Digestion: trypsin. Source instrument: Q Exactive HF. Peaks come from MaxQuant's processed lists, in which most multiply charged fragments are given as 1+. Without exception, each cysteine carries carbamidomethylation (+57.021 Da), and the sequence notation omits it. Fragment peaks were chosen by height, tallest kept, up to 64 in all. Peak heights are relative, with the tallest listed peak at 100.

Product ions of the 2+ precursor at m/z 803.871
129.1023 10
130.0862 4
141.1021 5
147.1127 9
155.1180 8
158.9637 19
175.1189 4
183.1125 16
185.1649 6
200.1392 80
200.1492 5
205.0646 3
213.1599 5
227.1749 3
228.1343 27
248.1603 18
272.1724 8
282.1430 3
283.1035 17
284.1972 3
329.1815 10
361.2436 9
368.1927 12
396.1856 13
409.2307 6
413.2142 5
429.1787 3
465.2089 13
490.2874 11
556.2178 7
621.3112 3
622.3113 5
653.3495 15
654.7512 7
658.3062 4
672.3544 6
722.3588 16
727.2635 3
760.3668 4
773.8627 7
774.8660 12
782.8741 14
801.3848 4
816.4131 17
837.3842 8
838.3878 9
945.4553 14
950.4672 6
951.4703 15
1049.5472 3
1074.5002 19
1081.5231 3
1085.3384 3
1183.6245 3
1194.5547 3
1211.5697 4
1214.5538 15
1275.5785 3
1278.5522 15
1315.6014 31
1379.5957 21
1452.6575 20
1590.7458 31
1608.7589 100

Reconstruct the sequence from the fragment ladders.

The precursor ion (m/z 803.871, charge 2+) has a neutral mass of 1605.727 Da.

Here is the y series, read from the C-terminus and starting from water plus a proton (19.018):
y1 147.1127: +128.0949 = K
y2 248.1603: +101.0476 = T
y3 361.2436: +113.0833 = L/I
y4 490.2874: +129.0438 = E
y5 653.3495: +163.0621 = Y
y6 816.4131: +163.0636 = Y
y7 945.4553: +129.0422 = E
y8 1074.5002: +129.0449 = E
y10 1278.5522: +204.0520 = tentatively G + M(+15.99), order unknown
y11 1379.5957: +101.0435 = T
The last y ion falls 227.14 short of MH+, which corresponds to tentatively A + R, or L/I + N, or Q + V, order unknown

b ladder from the N-terminus, baseline proton = 1.007:
b2 228.1343: +227.1270 = tentatively A + R, or L/I + N, or Q + V, order unknown
b3 329.1815: +101.0472 = T

Partial sequence: [227.1270]T[204.0520]EEYYELTK. Read L as L or I.

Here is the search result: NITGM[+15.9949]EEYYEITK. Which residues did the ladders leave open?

227.1270 Da is NI, whose residues add up to 227.127.
204.0520 Da is GM[+15.9949], whose residues add up to 204.057.
Peptide mass: 1605.723 Da (calculated).

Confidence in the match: confident
Ion assignments:
y1	147.1127
y2	248.1603
y3	361.2436
y4	490.2874
y5	653.3495
y6	816.4131
y7	945.4553
y8	1074.5002
y10	1278.5522
y11	1379.5957
b2	228.1343
b3	329.1815
y1-H2O	129.1023
y1-NH3	130.0862
y10-CH4SO	1214.5538
y11-CH4SO	1315.6014
b4-H2O	368.1927
a2	200.1392